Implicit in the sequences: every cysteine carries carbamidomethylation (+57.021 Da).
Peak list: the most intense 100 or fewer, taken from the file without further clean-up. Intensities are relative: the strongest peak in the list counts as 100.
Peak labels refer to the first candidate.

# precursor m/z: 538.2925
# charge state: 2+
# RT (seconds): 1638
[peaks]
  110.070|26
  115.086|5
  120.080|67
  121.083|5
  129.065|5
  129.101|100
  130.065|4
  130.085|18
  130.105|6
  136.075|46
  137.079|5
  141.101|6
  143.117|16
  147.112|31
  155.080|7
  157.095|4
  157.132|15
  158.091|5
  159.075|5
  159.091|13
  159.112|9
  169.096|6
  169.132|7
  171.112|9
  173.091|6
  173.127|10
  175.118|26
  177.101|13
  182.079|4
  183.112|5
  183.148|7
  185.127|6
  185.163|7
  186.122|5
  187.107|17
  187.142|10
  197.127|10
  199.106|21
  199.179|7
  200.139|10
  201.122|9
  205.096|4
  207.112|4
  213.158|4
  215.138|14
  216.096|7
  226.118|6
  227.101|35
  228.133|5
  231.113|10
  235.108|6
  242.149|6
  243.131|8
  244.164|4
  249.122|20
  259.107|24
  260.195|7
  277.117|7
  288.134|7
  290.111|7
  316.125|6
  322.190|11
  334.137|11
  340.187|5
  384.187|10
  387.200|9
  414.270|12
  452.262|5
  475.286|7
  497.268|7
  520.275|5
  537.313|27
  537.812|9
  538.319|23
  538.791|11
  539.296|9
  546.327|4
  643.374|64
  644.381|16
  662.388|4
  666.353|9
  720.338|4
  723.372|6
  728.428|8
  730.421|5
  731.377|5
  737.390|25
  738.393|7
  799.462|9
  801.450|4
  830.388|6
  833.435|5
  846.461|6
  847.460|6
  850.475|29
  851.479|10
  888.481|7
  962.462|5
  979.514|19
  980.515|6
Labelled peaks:
y1 +K 147.11
y2 +L 260.20
y4 +SQ 475.29
y5 +A 546.33
y6 +P 643.37
y6(2+) 322.19
y8 +GV 799.46
b2 +EF 277.12
b3 +G 334.14
y1-18 129.10
y1-17 130.09
b2-18 259.11
b3-18 316.13
a2 249.12
int PASQ 384.19
int PASQL 497.27
immonium F 120.08
immonium F+i 121.08
y1-18+i 130.11
y6+i 644.38
Putative peptide: EFGVPASQLK [confident]
Modifications: none
Calculated monoisotopic mass: 1074.5710 Da
Error: -0.5 ppm
Bonds covered: 7 of 9
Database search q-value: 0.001
Neutral mass: 1074.570 Da

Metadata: Conditions of this sample: organism: human gut metagenome; material: feces (ex vivo cultured gut microbiota). The sample was digested using trypsin. Fragment spectra were generated by HCD and measured on Orbitrap Exploris 480.